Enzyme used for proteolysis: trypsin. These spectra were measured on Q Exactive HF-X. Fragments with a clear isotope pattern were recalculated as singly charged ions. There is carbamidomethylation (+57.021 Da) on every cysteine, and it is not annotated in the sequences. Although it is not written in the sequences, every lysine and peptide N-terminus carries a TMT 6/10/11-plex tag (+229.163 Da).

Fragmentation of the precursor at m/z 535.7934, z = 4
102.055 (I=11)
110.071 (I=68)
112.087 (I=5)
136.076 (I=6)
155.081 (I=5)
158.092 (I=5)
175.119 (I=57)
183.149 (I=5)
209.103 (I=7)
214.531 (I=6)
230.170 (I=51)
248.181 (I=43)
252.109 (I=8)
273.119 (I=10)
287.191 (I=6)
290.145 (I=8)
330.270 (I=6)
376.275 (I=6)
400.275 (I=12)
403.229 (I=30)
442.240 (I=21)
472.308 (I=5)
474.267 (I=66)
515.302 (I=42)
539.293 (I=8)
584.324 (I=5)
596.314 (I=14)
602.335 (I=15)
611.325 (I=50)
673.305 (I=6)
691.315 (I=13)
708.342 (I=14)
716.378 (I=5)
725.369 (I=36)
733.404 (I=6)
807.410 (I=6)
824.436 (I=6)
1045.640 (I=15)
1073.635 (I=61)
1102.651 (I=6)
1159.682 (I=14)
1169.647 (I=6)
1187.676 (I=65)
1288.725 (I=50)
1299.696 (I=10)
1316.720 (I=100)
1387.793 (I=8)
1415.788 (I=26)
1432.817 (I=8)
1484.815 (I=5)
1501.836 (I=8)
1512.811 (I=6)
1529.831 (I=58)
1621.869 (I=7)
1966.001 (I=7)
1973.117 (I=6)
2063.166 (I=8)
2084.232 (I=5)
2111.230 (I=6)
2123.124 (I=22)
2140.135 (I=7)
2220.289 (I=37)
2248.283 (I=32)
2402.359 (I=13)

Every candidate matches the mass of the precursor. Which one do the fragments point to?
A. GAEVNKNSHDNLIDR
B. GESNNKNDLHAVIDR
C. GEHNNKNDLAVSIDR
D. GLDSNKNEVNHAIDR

D, i.e. GLDSNKNEVNHAIDR. Compare the matched b and y ions: 5 for A, 5 for B, 5 for C and 17 for D.

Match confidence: firm, 99%
Peak assignments:
ion	m/z
b8	1316.720
Imm-H	110.071
y4	474.267
b7	1187.676
b6	1073.635
b10	1529.831
y1	175.119
tag ion	230.170
y5	611.325
a8	1288.725
b3	515.302
y6	725.369
y3	403.229
b9	1415.788
a6	1045.640
b4	602.335
a7	1159.682
y6-NH3	708.342
b2	400.275
Imm-E	102.055
y2-NH3	273.119
b8-NH3	1299.696
a9	1387.793
a10	1501.836
internal NH	252.109
y2	290.145
internal HA	209.103
b10-NH3	1512.811
y7	824.436
b1	287.191
y7-NH3	807.410
internal NK	472.308
b5	716.378
y1-NH3	158.092
b4-H2O	584.324
Imm-R-NH3	112.087